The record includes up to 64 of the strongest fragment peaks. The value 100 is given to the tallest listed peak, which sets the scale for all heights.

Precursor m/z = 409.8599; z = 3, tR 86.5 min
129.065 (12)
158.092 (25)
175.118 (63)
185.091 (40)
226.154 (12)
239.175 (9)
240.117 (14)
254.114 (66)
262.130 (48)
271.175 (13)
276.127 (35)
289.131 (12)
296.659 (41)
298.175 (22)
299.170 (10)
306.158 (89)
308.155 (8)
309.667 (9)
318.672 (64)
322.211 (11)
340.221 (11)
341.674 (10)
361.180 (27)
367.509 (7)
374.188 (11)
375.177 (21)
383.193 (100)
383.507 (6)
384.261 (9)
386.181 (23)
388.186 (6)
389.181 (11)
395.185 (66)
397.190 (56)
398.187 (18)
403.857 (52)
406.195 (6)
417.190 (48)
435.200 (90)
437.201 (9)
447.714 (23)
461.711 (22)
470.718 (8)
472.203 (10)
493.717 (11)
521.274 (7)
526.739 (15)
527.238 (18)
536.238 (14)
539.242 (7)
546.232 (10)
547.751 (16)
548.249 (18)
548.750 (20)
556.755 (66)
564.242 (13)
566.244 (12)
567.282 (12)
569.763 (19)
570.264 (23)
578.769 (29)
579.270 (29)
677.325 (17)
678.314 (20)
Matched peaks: no ion series assigned
Top hit: none found
Precursor neutral mass: 1226.558 Da

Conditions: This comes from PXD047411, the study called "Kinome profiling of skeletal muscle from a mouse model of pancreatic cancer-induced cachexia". The sample material stems from Mus musculus. The study examines how pancreatic cancer-induced cachexia changes the active kinome of skeletal muscle. Mice received orthotopic pancreatic cancer cells or a sham surgery. Quadriceps muscle was collected when tumour-bearing mice showed cachexia and was profiled by kinase inhibitor bead enrichment and LC-MS/MS. Recorded for this sample: strain: C57BL/6J; material: quadriceps muscle; extract: multiplexed kinase inhibitor bead enrichment. The proteins were cleaved with trypsin. The measurements used Q Exactive HF as the mass spectrometer and HCD for fragmentation.